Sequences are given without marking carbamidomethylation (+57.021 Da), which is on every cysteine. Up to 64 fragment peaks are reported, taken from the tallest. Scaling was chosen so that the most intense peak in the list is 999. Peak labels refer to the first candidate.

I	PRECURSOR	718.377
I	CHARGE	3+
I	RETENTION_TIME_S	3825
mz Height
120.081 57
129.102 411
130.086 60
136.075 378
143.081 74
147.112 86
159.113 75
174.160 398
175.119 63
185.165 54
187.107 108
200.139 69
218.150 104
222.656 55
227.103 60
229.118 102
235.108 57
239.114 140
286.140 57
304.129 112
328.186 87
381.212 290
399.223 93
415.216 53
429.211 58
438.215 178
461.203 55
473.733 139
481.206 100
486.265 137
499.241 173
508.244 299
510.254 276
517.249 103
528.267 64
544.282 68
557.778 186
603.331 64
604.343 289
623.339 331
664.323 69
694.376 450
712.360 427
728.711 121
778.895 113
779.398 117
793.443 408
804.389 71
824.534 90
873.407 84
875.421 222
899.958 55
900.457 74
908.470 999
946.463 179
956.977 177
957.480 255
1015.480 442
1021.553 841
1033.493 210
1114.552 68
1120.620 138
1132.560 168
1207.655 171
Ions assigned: 147.112 [y1 +K], 218.150 [y2 +A], 381.212 [y3 +Y], 510.254 [y4 +E], 623.339 [y5 +I], 694.376 [y6 +A], 793.443 [y7 +V], 908.470 [y8 +D], 1021.553 [y9 +I], 1120.620 [y10 +V], 1207.655 [y11 +S], 143.081 [b2 +AA], 486.265 [b5 +TKN], 712.360 [b7 +PE], 875.421 [b8 +Y], 438.215 [b8++], 946.463 [b9 +A], 473.733 [b9++], 1033.493 [b10 +S], 517.249 [b10++], 1132.560 [b11 +V], 129.102 [y1-H2O], 130.086 [y1-NH3], 200.139 [y2-H2O], 429.211 [b8-H2O++], 1015.480 [b10-H2O], 508.244 [b10-H2O++], 1114.552 [b11-H2O], 557.778 [b11-H2O++], 159.113 [internal SV-CO], 187.107 [internal SV], 227.103 [internal PE], 229.118 [internal ID], 235.108 [internal YA], 286.140 [internal DVA], 328.186 [internal VID], 399.223 [internal IDVA], 415.216 [internal SVID], 461.203 [internal PEYA], 136.075 [imm Y]
Sequence: AATKNPEYASVIDVAIEYAK
Reliability: 0.99
Runners-up: none
Chemical formula: C97H153N23O32
Matched intensity: 75%
Cleavages seen: 15 of 19
Protein: Transaldolase (TAL1, Q5A017)
Residues: 43-62
Organism: Candida albicans
Cleavage: one end was not made by the enzyme
Order not shown by the fragments: T3-N5, P6-E7

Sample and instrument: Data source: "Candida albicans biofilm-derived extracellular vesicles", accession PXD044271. Sample organism: Candida albicans. Recorded for this sample: strain: SC5314; material: biofilm-derived extracellular vesicles; medium: RPMI 1640 with HEPES; time: 48 h biofilm growth. Enzyme: trypsin. The experiment used Q Exactive HF as its mass spectrometer.